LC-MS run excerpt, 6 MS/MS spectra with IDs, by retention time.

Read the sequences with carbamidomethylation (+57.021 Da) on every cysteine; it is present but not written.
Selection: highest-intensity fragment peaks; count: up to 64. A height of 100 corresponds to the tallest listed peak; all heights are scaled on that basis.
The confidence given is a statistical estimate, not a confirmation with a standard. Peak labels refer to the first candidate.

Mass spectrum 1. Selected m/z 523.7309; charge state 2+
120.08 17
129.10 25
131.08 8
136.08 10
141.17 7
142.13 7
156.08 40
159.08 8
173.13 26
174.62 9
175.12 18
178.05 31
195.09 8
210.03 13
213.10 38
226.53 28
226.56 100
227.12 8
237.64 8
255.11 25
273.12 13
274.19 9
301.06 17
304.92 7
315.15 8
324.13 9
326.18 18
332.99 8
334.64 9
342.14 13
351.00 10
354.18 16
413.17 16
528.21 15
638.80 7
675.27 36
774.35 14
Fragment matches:
y1 156.08
y2 213.10
y3 342.14
y4 413.17
y5 528.21
y6 675.27
y7 774.35
b4 273.12
y2-H2O 195.09
y3-H2O 324.13
b4-H2O 255.11
b5-H2O 354.18
imm(F) 120.08
Peptide matches:
#1 GGGTVFDAEGH (99%)
Modifications: none
Elemental formula: C44H63N13O17
Stretches of unproven order: G1-T4

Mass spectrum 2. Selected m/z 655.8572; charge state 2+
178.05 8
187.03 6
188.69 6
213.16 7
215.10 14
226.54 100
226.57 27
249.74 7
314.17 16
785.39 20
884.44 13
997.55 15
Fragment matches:
y8 785.39
y10 997.55
b2 215.10
b3 314.17
Peptide matches:
#1 VDVLVNNAGNAPK (90%)
Modifications: none
Elemental formula: C56H95N17O19
Stretches of unproven order: V1-D2, L4-V5, N6-K13

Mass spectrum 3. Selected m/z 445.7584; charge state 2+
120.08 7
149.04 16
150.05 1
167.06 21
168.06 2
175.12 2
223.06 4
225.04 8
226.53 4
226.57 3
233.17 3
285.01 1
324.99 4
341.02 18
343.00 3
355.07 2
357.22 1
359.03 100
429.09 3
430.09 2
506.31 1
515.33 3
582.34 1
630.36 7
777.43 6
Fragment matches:
y1 175.12
y4 515.33
y5 630.36
y6 777.43
a2 233.17
imm(F) 120.08
Peptide matches:
#1 IFDLNIR (90%)
Modifications: none
Elemental formula: C41H67N11O11
Stretches of unproven order: L4-I6

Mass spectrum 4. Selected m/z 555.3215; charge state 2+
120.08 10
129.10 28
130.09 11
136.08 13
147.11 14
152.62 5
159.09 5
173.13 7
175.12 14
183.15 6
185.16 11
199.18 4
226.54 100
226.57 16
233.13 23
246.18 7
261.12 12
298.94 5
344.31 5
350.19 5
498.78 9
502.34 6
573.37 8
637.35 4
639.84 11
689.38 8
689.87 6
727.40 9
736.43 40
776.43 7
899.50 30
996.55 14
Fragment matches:
y1 175.12
y4 502.34
y5 573.37
y6 736.43
y7 899.50
y8 996.55
y8 2+ 498.78
a2 183.15
imm(Y) 136.08
Peptide matches:
#1 IPYYATLLR (99%)
Modifications: none
Elemental formula: C54H84N12O13
Stretches of unproven order: T6-L8

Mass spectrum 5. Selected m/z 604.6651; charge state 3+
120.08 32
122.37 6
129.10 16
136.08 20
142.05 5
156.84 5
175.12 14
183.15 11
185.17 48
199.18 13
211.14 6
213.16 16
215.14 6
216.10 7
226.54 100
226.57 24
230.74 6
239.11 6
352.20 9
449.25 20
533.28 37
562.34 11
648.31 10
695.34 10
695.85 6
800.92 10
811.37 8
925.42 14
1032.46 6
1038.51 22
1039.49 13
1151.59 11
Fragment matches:
y1 175.12
y5 533.28
y6 648.31
y7 811.37
y8 925.42
y9 1038.51
y10 1151.59
y12 2+ 695.34
b2 213.16
a2 185.17
PL-CO internal 183.15
PL internal 211.14
LT internal 215.14
TH internal 239.11
LTH internal 352.20
PLTH internal 449.25
PLTHI internal 562.34
imm(F) 120.08
imm(Y) 136.08
Peptide matches:
#1 LVPLTHIINYDGPGFR (99%)
Modifications: none
Elemental formula: C85H130N22O22
Stretches of unproven order: L1-V2, P3-L4, T5-H6, G12-F15

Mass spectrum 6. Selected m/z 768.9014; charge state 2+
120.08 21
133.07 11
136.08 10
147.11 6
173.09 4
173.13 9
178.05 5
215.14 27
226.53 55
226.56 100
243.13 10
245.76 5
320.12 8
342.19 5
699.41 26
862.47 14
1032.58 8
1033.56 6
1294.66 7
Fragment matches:
y1 147.11
y7 699.41
y8 862.47
y10 1032.58
y12 1294.66
b2 243.13
a2 215.14
FDG internal 320.12
imm(F) 120.08
imm(Y) 136.08
Peptide matches:
#1 EIFDGLYPLEAAAK (90%)
Modifications: none
Elemental formula: C72H109N15O22
Stretches of unproven order: E1-I2, F3-D4, G5-L6, P8-A13

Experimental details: This sample is of Fomitopsis pinicola origin. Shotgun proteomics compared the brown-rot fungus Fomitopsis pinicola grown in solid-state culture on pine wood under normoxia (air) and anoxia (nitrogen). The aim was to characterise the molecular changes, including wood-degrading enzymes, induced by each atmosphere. The enzyme used for digestion was trypsin. The experiment used Orbitrap Exploris 480 as its mass spectrometer.